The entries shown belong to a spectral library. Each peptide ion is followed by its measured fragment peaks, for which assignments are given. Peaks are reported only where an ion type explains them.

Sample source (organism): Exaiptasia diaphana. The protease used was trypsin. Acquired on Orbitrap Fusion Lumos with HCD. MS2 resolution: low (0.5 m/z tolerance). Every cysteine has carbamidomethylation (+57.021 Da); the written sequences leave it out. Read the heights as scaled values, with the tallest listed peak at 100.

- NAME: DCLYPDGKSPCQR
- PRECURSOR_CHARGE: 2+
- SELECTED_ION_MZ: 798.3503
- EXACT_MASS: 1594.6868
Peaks
136.09(6) [Imm-Y]
175.12(10) [y1]
248.11(6) [a2]
259.06(6) [b2-NH3]
276.09(58) [b2]
388.35(7) [y6²⁺]
389.23(34) [b3]
390.24(9) [b3 iso1]
474.44(5) [y8²⁺]
522.92(27) [y9²⁺]
543.27(7) [y4-NH3]
560.31(16) [y4]
604.64(14) [y10²⁺]
647.36(16) [y5]
815.45(5) [y7-NH3]
832.46(40) [y7]
833.39(18) [y7 iso1]
947.53(8) [y8]
1027.60(10) [y9-NH3]
1044.59(100) [y9]
1045.58(69) [y9 iso1]
1207.64(11) [y10]
1208.65(8) [y10 iso1]
Match probability: 99%

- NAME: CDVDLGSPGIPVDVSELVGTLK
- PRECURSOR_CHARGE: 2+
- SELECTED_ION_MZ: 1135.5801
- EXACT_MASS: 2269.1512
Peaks
129.12(9) [y1-H2O]
130.11(12) [y1-NH3]
276.11(31) [b2]
347.13(17) [a3]
375.07(14) [b3]
418.30(20) [y4]
490.24(38) [b4]
491.11(14) [b4 iso1]
517.23(11) [y5]
603.25(11) [b5]
628.82(11) [y12²⁺]
630.40(20) [y6]
642.31(9) [b6-H2O]
660.29(9) [b6]
729.37(11) [b7-H2O]
747.33(20) [b7]
759.53(9) [y7]
846.50(14) [y8]
945.60(10) [y9]
1014.45(9) [b10]
1060.61(12) [y10]
1256.71(100) [y12]
1257.81(50) [y12 iso1]
1523.91(44) [y15]
1524.96(21) [y15 iso1]
Match probability: 99%